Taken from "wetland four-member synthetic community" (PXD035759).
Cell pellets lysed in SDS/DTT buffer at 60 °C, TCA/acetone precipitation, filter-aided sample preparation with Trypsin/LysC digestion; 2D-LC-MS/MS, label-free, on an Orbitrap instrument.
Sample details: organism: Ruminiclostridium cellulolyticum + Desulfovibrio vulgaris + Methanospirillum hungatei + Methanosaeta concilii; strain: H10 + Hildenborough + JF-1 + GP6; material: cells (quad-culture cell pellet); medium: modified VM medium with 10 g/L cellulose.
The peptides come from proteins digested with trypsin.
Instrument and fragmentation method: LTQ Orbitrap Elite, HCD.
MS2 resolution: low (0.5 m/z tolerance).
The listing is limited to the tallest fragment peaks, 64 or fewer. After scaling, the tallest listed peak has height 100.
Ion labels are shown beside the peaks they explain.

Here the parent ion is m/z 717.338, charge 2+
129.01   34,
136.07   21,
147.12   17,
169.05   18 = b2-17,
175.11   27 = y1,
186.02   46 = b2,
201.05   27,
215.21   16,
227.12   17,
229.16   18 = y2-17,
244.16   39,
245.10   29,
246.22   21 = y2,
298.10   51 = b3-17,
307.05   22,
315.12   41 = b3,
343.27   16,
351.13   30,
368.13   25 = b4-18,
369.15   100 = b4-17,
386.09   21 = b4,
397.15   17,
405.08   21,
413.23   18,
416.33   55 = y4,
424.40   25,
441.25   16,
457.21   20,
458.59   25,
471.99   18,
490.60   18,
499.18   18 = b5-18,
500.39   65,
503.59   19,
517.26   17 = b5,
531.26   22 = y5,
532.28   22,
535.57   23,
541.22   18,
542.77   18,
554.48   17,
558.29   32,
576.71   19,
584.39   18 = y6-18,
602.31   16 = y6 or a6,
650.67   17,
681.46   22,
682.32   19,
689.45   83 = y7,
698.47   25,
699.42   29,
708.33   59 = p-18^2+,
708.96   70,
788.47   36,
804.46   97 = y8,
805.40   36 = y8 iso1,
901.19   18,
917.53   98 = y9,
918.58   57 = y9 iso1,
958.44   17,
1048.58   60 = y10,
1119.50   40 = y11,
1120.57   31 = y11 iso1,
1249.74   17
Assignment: QGEAMLDSADAVAR
Confidence: 99%
Modifications: none
Molecular formula: C57H96N18O23S
Backbone bonds with an ion: 10 of 13
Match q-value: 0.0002
Protein match: Conserved domain protein (DVU_1073, Q72D56)
Position in protein: 40-53
Organism: Nitratidesulfovibrio vulgaris
Neutral mass: 1432.661 Da
Residues whose order the peaks leave open: Q1-G2, S8-A9, A11-V12